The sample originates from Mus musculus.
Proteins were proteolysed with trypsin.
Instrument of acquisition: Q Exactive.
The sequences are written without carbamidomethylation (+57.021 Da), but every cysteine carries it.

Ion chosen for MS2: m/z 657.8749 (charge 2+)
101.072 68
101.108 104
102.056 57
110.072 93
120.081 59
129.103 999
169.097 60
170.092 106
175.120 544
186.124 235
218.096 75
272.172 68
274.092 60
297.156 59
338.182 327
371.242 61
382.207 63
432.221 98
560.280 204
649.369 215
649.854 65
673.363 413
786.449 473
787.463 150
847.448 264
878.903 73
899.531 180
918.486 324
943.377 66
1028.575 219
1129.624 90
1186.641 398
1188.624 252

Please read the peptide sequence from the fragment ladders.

Precursor (2+) at m/z 657.8749: neutral mass 1313.735 Da.

The y ions, taken from the C-terminus, build up from water plus a proton (19.018):
y1 175.120: +156.102 = R
y3 432.221: +257.101 = a gap that fits A + W, or C(+57.02) + P, or E + Q (order open)
y4 560.280: +128.059 = Q
y5 673.363: +113.083 = L/I
y6 786.449: +113.086 = L/I
y7 899.531: +113.082 = L/I
y8 1028.575: +129.044 = E
y9 1129.624: +101.049 = T
y10 1186.641: +57.017 = G
Delta (MH+ - last y): 128.10 = K

Putting the steps together: KGTELLLQ(257.101 Da)R. This is not a full sequence. L stands for leucine or isoleucine, which have the same mass.

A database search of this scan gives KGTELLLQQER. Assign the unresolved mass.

Gap 257.101 -> QE (257.101)
Its calculated mass is 1313.730 Da, and the precursor gives 1313.735.

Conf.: very high, 99%
Annotated peaks: 101.07 [imm(Q)], 101.11 [a1], 102.06 [imm(E)], 169.10 [b2-NH3], 175.12 [y1], 186.12 [b2], 432.22 [y3], 560.28 [y4], 673.36 [y5], 786.45 [y6], 899.53 [y7], 1028.58 [y8], 1129.62 [y9], 1186.64 [y10]